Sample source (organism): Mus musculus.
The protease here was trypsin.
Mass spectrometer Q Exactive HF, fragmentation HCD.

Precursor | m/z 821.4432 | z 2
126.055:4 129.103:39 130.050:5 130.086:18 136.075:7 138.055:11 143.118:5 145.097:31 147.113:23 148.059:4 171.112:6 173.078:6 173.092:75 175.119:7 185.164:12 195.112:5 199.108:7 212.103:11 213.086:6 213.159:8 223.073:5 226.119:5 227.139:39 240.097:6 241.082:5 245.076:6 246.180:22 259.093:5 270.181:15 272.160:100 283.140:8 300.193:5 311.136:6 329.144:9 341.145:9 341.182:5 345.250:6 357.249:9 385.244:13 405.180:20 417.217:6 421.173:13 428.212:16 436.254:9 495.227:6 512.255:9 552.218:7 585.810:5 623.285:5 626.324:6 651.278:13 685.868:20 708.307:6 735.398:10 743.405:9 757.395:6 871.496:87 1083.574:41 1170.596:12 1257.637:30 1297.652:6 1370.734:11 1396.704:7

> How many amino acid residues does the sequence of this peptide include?
Residues: 16.

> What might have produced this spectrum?
1) TAVISSPDPSRGEVVK	0.99

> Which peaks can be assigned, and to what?
| m/z | ion |
|---|---|
| 147.113 | y1 |
| 246.180 | y2 |
| 345.250 | y3 |
| 871.496 | y8 |
| 436.254 | y8++ |
| 1083.574 | y10 |
| 1170.596 | y11 |
| 585.810 | y11++ |
| 1257.637 | y12 |
| 1370.734 | y13 |
| 685.868 | y13++ |
| 735.398 | y14++ |
| 173.092 | b2 |
| 272.160 | b3 |
| 385.244 | b4 |
| 1297.652 | b13 |
| 1396.704 | b14 |
| 129.103 | y1-H2O |
| 130.086 | y1-NH3 |
| 145.097 | a2 |
| 357.249 | a4 |
| 143.118 | internal-AV-CO |
| 171.112 | internal-AV |
| 185.164 | internal-VI-CO |
| 213.086 | internal-PD |
| 213.159 | internal-VI |
| 300.193 | internal-VIS |
| 626.324 | internal-PSRGEV |

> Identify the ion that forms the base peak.
m/z 272.160 is due to b3, that is, the first 3 residues (TAV), charge 1+.

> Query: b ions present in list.
b2, b3, b4, b13 and b14.